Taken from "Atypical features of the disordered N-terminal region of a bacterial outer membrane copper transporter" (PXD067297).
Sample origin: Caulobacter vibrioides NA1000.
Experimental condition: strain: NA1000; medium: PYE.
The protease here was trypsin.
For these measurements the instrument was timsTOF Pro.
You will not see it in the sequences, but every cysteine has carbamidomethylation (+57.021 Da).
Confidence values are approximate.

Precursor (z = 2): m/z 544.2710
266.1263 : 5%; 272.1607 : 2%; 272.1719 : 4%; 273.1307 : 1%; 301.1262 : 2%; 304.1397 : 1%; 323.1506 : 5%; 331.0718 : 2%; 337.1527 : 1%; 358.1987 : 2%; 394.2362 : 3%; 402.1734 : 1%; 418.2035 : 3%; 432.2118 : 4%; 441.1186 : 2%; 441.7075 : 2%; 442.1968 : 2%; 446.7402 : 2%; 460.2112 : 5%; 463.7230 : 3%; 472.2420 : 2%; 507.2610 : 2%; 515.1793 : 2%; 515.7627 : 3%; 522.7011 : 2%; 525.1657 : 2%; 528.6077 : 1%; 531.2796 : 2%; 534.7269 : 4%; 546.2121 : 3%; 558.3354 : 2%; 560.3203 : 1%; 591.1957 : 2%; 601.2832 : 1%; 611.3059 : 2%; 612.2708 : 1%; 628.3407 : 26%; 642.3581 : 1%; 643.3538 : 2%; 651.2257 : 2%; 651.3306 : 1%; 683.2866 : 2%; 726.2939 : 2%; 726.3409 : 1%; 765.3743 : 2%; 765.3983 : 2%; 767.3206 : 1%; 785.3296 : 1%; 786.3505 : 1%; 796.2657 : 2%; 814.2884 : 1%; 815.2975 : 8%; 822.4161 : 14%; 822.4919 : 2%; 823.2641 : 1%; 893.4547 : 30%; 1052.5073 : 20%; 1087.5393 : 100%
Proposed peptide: GHAGHPLNER (almost certain)
Molecular formula: C45H70N18O14
Precursor mass error: -4.1 ppm
Intensity explained: 66%
Cleavages seen: 7 of 9
Protein's organism: Caulobacter vibrioides
Residues whose order the peaks leave open: N8-R10
Peak annotations: 266.1263 -> b3, 323.1506 -> b4, 418.2035 -> y3, 432.2118 -> a5, 442.1968 -> b5-18, 460.2112 -> b5, 515.7627 -> y9^2, 531.2796 -> y4, 611.3059 -> y5-17, 628.3407 -> y5, 765.3983 -> y6, 822.4161 -> y7, 893.4547 -> y8, 1087.5393 -> parent